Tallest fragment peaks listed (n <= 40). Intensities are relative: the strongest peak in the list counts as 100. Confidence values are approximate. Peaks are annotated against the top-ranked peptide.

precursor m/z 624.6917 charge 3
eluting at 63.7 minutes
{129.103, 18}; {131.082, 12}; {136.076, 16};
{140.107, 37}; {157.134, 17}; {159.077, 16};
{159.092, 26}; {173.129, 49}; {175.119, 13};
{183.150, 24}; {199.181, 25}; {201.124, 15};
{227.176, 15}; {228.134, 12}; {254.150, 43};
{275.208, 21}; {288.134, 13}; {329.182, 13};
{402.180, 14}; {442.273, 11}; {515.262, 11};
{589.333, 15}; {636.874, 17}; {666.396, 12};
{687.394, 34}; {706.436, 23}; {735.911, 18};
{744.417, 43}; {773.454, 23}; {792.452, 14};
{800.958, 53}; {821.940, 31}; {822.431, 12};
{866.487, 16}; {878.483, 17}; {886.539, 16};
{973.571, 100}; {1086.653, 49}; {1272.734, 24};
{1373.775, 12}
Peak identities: 275.21 = y2 | 589.33 = y5 | 773.45 = y6 | 886.54 = y7 | 973.57 = y8 | 1086.65 = y9 | 1272.73 = y10 | 636.87 = y10(2+) | 1373.78 = y11 | 687.39 = y11(2+) | 744.42 = y12(2+) | 800.96 = y13(2+) | 159.08 = b2 | 129.10 = y1-18 | 792.45 = y13-17(2+) | 254.15 = b3-18 | 131.08 = a2 | 173.13 = internal SI-28 | 199.18 = internal IL-28 | 201.12 = internal SI | 227.18 = internal IL | 228.13 = internal LN | 288.13 = internal TW | 329.18 = internal LNT | 402.18 = internal NTW | 515.26 = internal LNTW | 159.09 = imm W
Putative peptide: ASILNTWISLK(prop)QADKK
Estimated confidence: fairly high
Modified residues: propionylation on K11
Elemental formula: C85H142N22O25
Error: +0.9 ppm
Cleavages seen: 11 of 15
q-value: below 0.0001
Species: Homo sapiens
Order taken from the database: A1-S2, Q12-D14

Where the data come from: Sample from Homo sapiens. Conditions of this sample: strain: U2OS; material: cells (histone gel bands from total extract). Peptides were produced with trypsin as the protease. Acquisition: HCD on Q Exactive HF.